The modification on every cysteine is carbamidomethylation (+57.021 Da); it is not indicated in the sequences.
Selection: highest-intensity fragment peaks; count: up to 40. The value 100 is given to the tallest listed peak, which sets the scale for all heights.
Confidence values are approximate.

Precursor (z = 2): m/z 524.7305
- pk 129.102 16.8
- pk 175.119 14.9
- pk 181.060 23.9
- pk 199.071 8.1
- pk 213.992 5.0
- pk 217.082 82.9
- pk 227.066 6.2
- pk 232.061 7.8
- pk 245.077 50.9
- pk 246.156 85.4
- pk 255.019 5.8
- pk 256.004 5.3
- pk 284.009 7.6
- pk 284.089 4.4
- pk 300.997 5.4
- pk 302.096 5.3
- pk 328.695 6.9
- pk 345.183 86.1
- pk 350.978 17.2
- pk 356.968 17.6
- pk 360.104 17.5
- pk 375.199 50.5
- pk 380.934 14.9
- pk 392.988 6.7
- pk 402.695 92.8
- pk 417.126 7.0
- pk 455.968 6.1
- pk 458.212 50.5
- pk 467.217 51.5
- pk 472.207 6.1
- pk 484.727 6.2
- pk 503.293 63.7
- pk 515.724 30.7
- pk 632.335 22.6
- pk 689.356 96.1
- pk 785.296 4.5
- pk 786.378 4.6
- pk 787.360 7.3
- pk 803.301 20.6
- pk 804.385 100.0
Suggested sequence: DEDGEKEAR
Conf.: very high
Mods: none; Molecular formula: C40H65N13O20; Monoisotopic mass: 1047.4469 Da; Matched intensity: 85%; Protein: Alpha-2-macroglobulin receptor-associated protein (LRPAP1, P30533); Residues: 102-110; Precursor neutral mass: 1047.446 Da
Fragment annotation: y7+ = 804.385 | y6+ = 689.356 | y7++ = 402.695 | y6++ = 345.183 | y2+ = 246.156 | a2+ = 217.082 | y4+ = 503.293 | y8++ = 467.217 | b2+ = 245.077 | y8-H2O++ = 458.212 | y3+ = 375.199 | precursor-H2O++ = 515.724 | y5+ = 632.335 | b7+ = 803.301 | b3+ = 360.104 | y1+ = 175.119 | y7-NH3+ = 787.360 | b4+ = 417.126 | b2-H2O+ = 227.066 | int. EDG = 302.096 | y7-H2O+ = 786.378 | b7-H2O+ = 785.296 | int. EDG-H2O = 284.089

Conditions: Species of origin: Homo sapiens. Frag. method: HCD.